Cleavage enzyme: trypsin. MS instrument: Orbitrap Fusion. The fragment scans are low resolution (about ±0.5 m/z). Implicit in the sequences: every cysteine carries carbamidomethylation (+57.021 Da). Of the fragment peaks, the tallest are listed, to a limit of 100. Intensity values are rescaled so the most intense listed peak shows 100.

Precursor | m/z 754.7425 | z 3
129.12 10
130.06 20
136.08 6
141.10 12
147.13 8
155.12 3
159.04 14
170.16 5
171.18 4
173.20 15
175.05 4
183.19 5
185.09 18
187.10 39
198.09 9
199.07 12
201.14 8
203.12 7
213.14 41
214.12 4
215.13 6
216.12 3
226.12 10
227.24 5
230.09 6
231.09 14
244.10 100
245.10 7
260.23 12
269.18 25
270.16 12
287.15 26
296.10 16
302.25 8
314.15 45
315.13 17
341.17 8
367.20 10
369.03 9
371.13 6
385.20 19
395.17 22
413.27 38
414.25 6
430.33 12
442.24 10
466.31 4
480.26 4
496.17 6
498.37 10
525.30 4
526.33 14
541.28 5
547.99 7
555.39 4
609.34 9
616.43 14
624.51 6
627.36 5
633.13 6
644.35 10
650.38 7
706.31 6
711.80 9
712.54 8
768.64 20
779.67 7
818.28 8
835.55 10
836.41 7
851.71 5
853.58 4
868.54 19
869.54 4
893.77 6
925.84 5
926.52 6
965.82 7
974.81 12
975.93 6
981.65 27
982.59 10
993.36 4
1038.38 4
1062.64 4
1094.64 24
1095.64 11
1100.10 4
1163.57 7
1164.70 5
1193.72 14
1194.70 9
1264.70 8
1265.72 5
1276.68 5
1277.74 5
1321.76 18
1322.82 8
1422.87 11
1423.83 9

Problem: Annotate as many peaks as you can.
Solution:
ion	m/z
b3	244.10
b2	187.10
y4-NH3	413.27
y8	981.65
a4	287.15
y9	1094.64
y1-NH3	130.06
y14++	768.64
y7 or y16++	868.54
y12	1321.76
y10	1193.72
b12-H2O++	526.33
y5	616.43
Imm-W	159.04
y4	430.33
y18++	974.81
y2	260.23
y9 iso1	1095.64
y13	1422.87
y8 iso1	982.59
y1-H2O	129.12
b3-H2O	226.12
y10 iso1	1194.70
y13++	711.80
y13 iso1	1423.83
y15++	818.28
y1	147.13
y11	1264.70
y12 iso1	1322.82
y9++	547.99
y4-NH3 iso1	414.25
y11 iso1	1265.72

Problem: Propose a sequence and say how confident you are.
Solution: ADGAPDTVITGAVILDHWGIIK (near certain)